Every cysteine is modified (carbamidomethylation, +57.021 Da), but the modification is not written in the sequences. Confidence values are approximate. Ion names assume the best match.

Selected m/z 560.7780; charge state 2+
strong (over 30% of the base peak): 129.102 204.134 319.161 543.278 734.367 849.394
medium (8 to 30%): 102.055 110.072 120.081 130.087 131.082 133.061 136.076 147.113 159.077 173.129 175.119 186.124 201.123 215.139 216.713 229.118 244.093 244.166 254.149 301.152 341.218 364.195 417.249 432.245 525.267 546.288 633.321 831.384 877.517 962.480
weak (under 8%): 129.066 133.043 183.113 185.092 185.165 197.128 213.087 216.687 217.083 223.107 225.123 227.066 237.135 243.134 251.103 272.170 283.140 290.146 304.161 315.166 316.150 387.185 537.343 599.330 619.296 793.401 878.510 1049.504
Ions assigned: 849.394 -> y7 | 734.367 -> y6 | 175.119 -> y1 | 633.321 -> y5 | 962.480 -> y8 | 159.077 -> b2 | 131.082 -> a2 | 254.149 -> b3-H2O | 102.055 -> imm. E | 831.384 -> y7-H2O | 417.249 -> y3 | 546.288 -> y4 | 244.166 -> a3 | 316.150 -> int. SLD | 1049.504 -> y9 | 304.161 -> y2 | 387.185 -> b4
Proposed sequence: ASLDTSELER [99%]
Formula: C45H77N13O20 | Monoisotopic mass: 1119.5408 Da | Precursor error: +0.6 ppm | Explained intensity: 29% | Bond coverage: 9 of 9 | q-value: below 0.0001 | From protein: Triple functional domain protein (TRIO, O75962) | Taxon: Homo sapiens | Residues the ladder does not order: none

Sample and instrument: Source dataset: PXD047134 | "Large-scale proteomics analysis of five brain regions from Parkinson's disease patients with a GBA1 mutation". The specimen is from Homo sapiens. The sample: material: brain tissue; clinical group: idiopathic Parkinson's disease. The digest was prepared with trypsin. Fragmentation by HCD; spectra measured on Q Exactive HF.